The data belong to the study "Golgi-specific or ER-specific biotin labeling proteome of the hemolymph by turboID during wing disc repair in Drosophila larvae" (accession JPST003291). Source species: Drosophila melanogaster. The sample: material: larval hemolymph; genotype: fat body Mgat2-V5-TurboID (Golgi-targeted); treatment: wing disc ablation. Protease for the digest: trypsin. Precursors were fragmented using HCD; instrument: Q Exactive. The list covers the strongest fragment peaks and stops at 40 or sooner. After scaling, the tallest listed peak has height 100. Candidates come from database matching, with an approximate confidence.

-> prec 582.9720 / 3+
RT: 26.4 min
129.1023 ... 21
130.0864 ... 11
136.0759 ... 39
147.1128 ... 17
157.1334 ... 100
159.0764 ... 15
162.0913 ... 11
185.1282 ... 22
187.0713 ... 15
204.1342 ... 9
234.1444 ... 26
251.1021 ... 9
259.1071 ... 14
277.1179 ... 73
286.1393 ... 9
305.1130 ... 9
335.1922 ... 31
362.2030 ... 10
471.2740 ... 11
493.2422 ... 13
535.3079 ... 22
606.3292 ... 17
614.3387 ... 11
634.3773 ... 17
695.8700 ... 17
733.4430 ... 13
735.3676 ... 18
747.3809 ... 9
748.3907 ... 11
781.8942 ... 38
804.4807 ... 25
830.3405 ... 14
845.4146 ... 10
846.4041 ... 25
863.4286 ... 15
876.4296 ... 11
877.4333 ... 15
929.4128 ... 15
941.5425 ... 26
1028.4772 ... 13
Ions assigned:
  147.1128 y(1) +K
  234.1444 y(2) +S
  335.1922 y(3) +T
  535.3079 y(5) +SI
  634.3773 y(6) +V
  733.4430 y(7) +V
  804.4807 y(8) +A
  941.5425 y(9) +H
  471.2740 y(9)^2+
  614.3387 y(12)^2+ +SAQ
  695.8700 y(13)^2+ +Y
  781.8942 y(15)^2+ +GD
  185.1282 b(2) +AL
  129.1023 y(1)-H2O
  130.0864 y(1)-NH3
  157.1334 a(2)
  159.0764 internal-SA
  251.1021 internal-YS
  286.1393 internal-LGD
  136.0759 immonium Y
Match: ALGDYSAQHAVVSITSK, probability 0.99
Mods: none
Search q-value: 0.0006
Protein: Apolipophorins (apolpp, Q9V496)
Precursor neutral mass: 1745.894 Da
Cleavage: one end was not made by the enzyme